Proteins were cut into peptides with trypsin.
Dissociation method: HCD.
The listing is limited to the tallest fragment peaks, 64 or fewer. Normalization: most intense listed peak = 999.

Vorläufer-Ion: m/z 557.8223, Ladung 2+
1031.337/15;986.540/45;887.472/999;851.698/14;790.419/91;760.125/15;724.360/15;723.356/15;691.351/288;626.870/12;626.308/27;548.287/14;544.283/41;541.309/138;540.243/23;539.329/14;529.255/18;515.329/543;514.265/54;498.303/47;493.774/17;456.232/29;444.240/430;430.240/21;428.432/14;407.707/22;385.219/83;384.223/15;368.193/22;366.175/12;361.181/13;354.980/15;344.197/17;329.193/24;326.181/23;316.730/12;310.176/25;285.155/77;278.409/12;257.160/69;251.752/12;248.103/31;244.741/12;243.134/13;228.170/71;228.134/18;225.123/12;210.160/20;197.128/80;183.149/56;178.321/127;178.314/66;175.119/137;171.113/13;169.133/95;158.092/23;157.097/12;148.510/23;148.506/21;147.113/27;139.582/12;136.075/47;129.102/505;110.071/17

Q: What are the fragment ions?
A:
- 175.119: y1 +R
- 329.193: y3 +GP
- 430.240: y4 +T
- 544.283: y5 +N
- 691.351: y6 +F
- 790.419: y7 +V
- 887.472: y8 +P
- 444.240: y8^2+
- 986.540: y9 +V
- 493.774: y9^2+
- 228.170: b2 +KV
- 158.092: y1-NH3
- 210.160: b2-H2O
- 385.219: b7-NH3^2+
- 169.133: int(VP-CO)
- 197.128: int(VP)
- 344.197: int(PVF)

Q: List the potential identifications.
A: KVPVFNTGPR, confident, 99%